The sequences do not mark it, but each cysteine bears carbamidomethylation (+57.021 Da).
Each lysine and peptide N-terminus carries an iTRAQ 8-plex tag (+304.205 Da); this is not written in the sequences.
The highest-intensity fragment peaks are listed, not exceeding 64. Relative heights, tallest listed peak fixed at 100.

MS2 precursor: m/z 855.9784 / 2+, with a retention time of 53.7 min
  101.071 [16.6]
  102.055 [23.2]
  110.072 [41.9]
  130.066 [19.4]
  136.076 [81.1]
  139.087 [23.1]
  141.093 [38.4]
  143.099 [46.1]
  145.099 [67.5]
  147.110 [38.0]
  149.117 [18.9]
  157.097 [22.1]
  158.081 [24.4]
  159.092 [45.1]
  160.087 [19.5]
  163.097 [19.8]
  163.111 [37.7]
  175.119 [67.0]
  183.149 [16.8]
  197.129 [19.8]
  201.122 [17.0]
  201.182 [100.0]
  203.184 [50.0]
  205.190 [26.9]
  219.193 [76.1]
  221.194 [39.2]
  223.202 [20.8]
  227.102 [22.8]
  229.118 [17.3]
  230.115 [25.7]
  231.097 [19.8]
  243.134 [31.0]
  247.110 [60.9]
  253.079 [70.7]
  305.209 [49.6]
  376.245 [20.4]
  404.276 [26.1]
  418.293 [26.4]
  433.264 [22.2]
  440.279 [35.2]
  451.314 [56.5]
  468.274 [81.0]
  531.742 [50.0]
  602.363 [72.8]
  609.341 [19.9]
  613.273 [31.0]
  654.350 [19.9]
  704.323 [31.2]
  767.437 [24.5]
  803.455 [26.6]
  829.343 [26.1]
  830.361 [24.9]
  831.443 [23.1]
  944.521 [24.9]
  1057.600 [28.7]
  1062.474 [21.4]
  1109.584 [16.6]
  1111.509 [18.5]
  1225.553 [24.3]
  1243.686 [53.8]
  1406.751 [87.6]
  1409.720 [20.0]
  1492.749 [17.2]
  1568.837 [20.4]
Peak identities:
| m/z | ion |
|---|---|
| 175.12 | y1 |
| 602.36 | y5 |
| 831.44 | y7 |
| 944.52 | y8 |
| 1057.60 | y9 |
| 1243.69 | y10 |
| 468.27 | b1 |
| 654.35 | b2 |
| 767.44 | b3 |
| 1109.58 | b6 |
| 440.28 | a1 |
| 101.07 | Imm-Q |
| 136.08 | Imm-Y |
| 159.09 | Imm-W |
What it could be:
1. YWLINDLQVSR, probability 99%
Calculated monoisotopic mass: 1709.9408 Da; Error: +0.9 ppm; Intensity explained: 26%; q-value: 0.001; Protein match: Peptidase M60 domain-containing protein (C7M84_018883, A0A3R7PEJ5); Observed mass: 1709.942 Da; Stretches of unproven order: N5-D6, L7-S10

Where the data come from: Sample origin: Penaeus vannamei. Conditions of this sample: material: hepatopancreas; treatment: white spot syndrome virus infection; time: 12 h post infection. The digesting enzyme was trypsin. Instrument | Q Exactive HF.